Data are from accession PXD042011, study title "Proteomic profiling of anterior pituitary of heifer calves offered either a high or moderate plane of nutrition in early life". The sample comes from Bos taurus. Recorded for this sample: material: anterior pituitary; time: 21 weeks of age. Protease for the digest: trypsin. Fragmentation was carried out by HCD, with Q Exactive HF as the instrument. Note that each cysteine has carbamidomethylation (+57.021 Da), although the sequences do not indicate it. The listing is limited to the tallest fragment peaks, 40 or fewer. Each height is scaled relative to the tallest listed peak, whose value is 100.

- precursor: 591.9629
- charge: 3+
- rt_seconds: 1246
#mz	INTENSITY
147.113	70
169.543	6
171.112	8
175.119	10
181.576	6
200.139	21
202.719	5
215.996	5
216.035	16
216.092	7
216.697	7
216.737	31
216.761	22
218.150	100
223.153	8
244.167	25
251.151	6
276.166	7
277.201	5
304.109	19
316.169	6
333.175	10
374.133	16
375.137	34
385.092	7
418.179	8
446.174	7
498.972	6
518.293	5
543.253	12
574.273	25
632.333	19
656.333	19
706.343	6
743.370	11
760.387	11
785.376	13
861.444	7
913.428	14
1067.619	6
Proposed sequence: ERQELEQTQNELTR
P(correct): 0.99
Modified residues: none
Chemical formula: C71H120N24O29
Precursor error: +0.9 ppm
Intensity explained: 21%
Backbone bonds with an ion: 9 of 13
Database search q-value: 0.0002
Protein: Kinesin-like protein (KIF3B, F1N020)
Position in protein: 561-574
Taxon: Bos taurus
Fragment assignments:
| m/z | ion |
|---|---|
| 175.119 | y1 |
| 276.166 | y2 |
| 518.293 | y4 |
| 543.253 | b4 |
| 632.333 | y5 |
| 656.333 | b5 |
| 743.370 | y6-NH3 |
| 760.387 | y6 |
| 785.376 | b6 |
| 861.444 | y7 |
| 913.428 | b7 |